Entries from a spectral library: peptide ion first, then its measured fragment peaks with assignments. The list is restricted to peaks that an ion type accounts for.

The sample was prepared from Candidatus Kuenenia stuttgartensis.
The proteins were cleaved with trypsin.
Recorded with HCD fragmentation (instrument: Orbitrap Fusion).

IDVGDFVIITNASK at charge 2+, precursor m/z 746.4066
(1164.6313 : 100) y11; (633.3596 : 78) y6; (229.1194 : 77) b2;
(845.5130 : 75) y8; (520.2751 : 68) y5; (992.5825 : 49) y9;
(1263.6996 : 32) y12; (272.1255 : 30) int DVG; (1107.6094 : 28) y10;
(419.1947 : 28) int VGDF; (201.1245 : 26) a2; (1378.7274 : 25) y13;
(419.2268 : 25) y4; (387.1529 : 15) int DVGD; (234.1460 : 12) y2;
(647.3068 : 12) b6; (129.1030 : 12) y1-H2O; (320.1256 : 11) int GDF;
(187.1088 : 11) int DV-CO; (328.1884 : 11) b3; (305.1835 : 10) y3;
(500.2368 : 9) b5; (215.1039 : 9) int DV; (247.1454 : 7) int FV;
(482.2267 : 7) b5-H2O; (362.1727 : 7) int DFV; (120.0815 : 7) immonium F;
(619.3114 : 6) a6; (629.2961 : 6) b6-H2O; (475.2572 : 6) int DFVI;
(400.2209 : 6) int ITNA; (360.2299 : 6) int FVI; (385.2097 : 5) b4;
(503.2479 : 5) y5-NH3; (402.2001 : 5) y4-NH3; (859.4579 : 5) b8;
(374.1716 : 5) int TNAS; (147.1136 : 5) y1; (728.3674 : 5) b7-H2O;
(1146.6217 : 5) y11-H2O
Confidence in the match: 99%

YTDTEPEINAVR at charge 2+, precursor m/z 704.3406
(798.4515 : 100) y7; (1143.5706 : 23) y10; (136.0766 : 17) immonium Y;
(237.1248 : 14) a2; (1028.5428 : 13) y9; (927.4951 : 12) y8;
(265.1198 : 9) b2; (572.3550 : 6) y5; (399.7293 : 6) y7 2+;
(217.0832 : 5) int TD; (362.1367 : 5) b3-H2O; (1244.6185 : 5) y11;
(380.1474 : 5) b3; (463.1850 : 5) b4-H2O; (300.1207 : 4) int TDT-H2O;
(459.2700 : 4) y4; (481.1957 : 4) b4; (592.2286 : 4) b5-H2O;
(175.1201 : 4) y1; (328.1159 : 4) int DTE-H2O; (247.1092 : 4) b2-H2O;
(701.3983 : 3) y6; (781.4245 : 2) y7-NH3; (199.0726 : 2) int TD-H2O;
(318.1314 : 2) int TDT; (610.2388 : 2) b5; (447.1749 : 2) int TDTE;
(1125.5602 : 2) y10-H2O; (231.0989 : 2) int TE; (909.4848 : 2) y8-H2O;
(346.1263 : 2) int DTE; (345.2264 : 2) y3; (203.1039 : 2) int TE-CO;
(227.1041 : 1) int EP; (213.0883 : 1) int TE-H2O; (582.2439 : 1) a5;
(189.0882 : 1) int TD-CO
Confidence in the match: 99%